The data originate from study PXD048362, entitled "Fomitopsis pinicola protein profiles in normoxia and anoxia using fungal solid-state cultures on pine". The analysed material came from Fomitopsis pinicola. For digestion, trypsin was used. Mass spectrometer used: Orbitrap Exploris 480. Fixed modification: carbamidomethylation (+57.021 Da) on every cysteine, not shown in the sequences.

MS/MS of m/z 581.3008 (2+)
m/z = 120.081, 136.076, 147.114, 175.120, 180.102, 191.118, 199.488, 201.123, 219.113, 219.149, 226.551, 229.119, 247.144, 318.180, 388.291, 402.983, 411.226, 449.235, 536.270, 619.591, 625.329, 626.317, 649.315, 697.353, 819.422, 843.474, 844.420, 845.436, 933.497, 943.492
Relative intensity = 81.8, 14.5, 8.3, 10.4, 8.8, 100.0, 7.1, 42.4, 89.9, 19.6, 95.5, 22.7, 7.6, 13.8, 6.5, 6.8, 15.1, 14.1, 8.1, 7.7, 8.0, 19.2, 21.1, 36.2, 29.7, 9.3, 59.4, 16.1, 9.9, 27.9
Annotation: 147.114 y1+, 411.226 y3+, 626.317 y5+, 697.353 y6+, 844.420 y7+, 943.492 y8+, 219.113 b2+, 318.180 b3+, 191.118 a2+, 219.149 internal-FV-CO, 247.144 internal-FV, 120.081 F immonium, 136.076 Y immonium
Candidates:
  AFVFASQYTK	0.99
Molecular formula: C56H80N12O15; Calculated mass: 1160.5866 Da; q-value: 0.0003